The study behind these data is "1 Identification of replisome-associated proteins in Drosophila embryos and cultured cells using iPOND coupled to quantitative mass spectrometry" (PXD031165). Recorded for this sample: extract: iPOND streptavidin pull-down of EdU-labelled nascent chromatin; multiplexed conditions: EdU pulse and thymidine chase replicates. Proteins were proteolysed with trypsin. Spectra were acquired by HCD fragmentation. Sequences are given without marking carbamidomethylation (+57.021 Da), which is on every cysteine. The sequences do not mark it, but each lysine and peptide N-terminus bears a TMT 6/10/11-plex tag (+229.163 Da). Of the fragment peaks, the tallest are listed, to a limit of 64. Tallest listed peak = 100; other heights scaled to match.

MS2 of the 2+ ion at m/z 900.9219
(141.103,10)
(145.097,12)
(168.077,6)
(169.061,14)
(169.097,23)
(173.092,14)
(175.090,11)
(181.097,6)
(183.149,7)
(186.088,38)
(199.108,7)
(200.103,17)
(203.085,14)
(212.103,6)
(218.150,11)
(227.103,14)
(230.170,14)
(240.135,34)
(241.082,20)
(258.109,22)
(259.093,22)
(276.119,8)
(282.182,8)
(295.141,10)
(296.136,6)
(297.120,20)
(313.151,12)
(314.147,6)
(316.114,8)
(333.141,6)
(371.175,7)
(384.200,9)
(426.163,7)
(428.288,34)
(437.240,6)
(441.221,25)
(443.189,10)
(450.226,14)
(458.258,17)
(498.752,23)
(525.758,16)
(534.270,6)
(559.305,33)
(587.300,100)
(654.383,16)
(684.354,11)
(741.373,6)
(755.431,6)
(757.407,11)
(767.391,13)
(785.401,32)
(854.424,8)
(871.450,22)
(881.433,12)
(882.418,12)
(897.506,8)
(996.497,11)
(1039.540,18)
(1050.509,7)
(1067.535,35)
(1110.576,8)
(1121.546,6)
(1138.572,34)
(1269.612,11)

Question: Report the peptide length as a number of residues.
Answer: Residues: 16.

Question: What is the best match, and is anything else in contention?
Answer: GGNEPTNPAAMAQGQE 0.99

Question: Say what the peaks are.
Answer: 230.170: whole tag, 240.135: int PAA, 258.109: y2-18, 259.093: y2-17, 276.119: y2, 295.141: int PTN-18, 313.151: int PTN, 314.147: int QGQ, 316.114: y3-17, 333.141: y3, 371.175: int PAAM, 443.189: y4-18, 458.258: b3, 559.305: a4, 587.300: b4, 684.354: b5, 757.407: a6, 767.391: b6-18, 785.401: b6, 881.433: b7-18, 882.418: b7-17, 996.497: b8, 1039.540: a9, 1050.509: b9-17, 1067.535: b9, 1110.576: a10, 1121.546: b10-17, 1138.572: b10, 1269.612: b11

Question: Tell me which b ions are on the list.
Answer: b3, b4, b5, b6, b8, b9, b10 and b11.